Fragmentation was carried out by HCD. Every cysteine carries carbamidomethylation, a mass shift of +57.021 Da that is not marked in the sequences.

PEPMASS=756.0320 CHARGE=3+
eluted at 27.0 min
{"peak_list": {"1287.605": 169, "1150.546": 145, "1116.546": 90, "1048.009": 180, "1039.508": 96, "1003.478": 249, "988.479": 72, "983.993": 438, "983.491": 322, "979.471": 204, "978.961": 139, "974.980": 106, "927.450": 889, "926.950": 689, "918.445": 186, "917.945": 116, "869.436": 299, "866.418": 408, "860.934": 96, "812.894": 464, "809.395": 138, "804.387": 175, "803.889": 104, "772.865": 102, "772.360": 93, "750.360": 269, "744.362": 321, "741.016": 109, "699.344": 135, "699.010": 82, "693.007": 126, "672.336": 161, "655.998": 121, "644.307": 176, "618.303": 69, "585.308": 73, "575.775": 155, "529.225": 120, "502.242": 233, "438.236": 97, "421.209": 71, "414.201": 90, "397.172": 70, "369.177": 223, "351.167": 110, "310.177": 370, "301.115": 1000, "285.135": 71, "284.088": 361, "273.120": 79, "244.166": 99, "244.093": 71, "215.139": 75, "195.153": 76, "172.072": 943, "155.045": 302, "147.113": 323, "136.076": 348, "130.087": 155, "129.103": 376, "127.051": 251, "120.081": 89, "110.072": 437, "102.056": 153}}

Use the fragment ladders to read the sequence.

The precursor has m/z 756.0320 and charge 3+, which gives a neutral mass of 2265.074 Da.

y series read C-terminus first; origin at water plus a proton (19.018):
y1 147.113: +128.095 = K
y2 310.177: +163.064 = Y
y3 438.236: +128.059 = Q
y4 585.308: +147.072 = F
y5 672.336: +87.028 = S
y6 809.395: +137.059 = H
y7 866.418: +57.023 = G
y8 1003.478: +137.060 = H
y9 1150.546: +147.068 = F
y10 1287.605: +137.059 = H
Between the last y ion and the whole peptide (MH+): 978.48 = an open gap

In the b series, reading runs from the N-terminus and begins at a proton (1.007):
b2 172.072: +171.065 = possibly G + N (order not shown)
b3 301.115: +129.043 = E
b4 414.201: +113.086 = L/I
b5 529.225: +115.024 = D
b? 1116.546: +587.321 = an open gap

From b 529.225, y 1287.605 and the neutral mass: 450.26 = an open gap

These steps get as far as [171.065]ELD[450.26]HFHGHSFQYK, leaving the gaps open. I and L are not distinguished.

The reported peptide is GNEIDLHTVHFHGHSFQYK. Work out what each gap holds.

Gap 171.065 -> GN (171.064)
Gap 450.26 -> LHTV (450.259)
Whole peptide: calculated 2265.072 Da, measured 2265.074.

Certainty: 0.99
Annotation:
imm(E)	102.056
imm(H)	110.072
imm(F)	120.081
y1-H2O	129.103
y1-NH3	130.087
imm(Y)	136.076
y1	147.113
b2-NH3	155.045
b2	172.072
NE internal	244.093
a3	273.120
b3-NH3	284.088
HF internal	285.135
b3	301.115
y2	310.177
b4-NH3	397.172
b4	414.201
y3-NH3	421.209
y3	438.236
y8 2+	502.242
b5	529.225
y9 2+	575.775
y4	585.308
y10 2+	644.307
y16 3+	655.998
y5	672.336
y17 3+	699.010
y17 3+ M+1	699.344
y12 2+	744.362
p-NH3 3+	750.360
y13-H2O 2+	803.889
y13-NH3 2+	804.387
y6	809.395
y13 2+	812.894
y7	866.418
y14 2+	869.436
y15-H2O 2+	917.945
y15-H2O 2+ M+1	918.445
y15 2+	926.950
y15 2+ M+1	927.450
y16-NH3 2+	974.980
b17 2+	978.961
b17 2+ M+1	979.471
y16 2+	983.491
y16 2+ M+1	983.993
y8	1003.478
y17-NH3 2+	1039.508
y17 2+	1048.009
b10	1116.546
y9	1150.546
y10	1287.605